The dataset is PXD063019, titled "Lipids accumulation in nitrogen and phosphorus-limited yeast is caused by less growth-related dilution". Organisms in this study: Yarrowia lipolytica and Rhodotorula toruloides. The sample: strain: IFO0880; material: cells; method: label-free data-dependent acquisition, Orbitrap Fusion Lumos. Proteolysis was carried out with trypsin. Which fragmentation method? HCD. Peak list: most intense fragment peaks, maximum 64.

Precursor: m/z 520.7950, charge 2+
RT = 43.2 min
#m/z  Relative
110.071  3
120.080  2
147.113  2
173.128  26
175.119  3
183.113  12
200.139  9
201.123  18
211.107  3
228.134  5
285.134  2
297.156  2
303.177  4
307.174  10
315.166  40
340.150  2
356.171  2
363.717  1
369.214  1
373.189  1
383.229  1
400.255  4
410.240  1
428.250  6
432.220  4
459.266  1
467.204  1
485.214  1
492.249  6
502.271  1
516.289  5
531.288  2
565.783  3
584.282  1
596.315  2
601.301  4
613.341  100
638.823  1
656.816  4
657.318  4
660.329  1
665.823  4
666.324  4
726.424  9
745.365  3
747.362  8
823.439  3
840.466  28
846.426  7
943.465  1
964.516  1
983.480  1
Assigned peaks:
175.12  y1 +R
303.18  y2 +Q
459.27  y4 +GV
516.29  y5 +G
613.34  y6 +P
307.17  y6²⁺
726.42  y7 +L
363.72  y7²⁺
840.47  y8 +N
201.12  b2 +SI
315.17  b3 +N
428.25  b4 +L
596.32  y6-NH3
823.44  y8-NH3
183.11  b2-H2O
297.16  b3-H2O
410.24  b4-H2O
173.13  a2
400.26  a4
200.14  IN-CO internal
228.13  IN internal
Sequences that fit:
1) SINLPGGVQR | firm, 99%
Calculated mass: 1039.5774 Da
Precursor mass error: -1.9 ppm
Matched intensity: 77%
Bonds covered: 7 of 9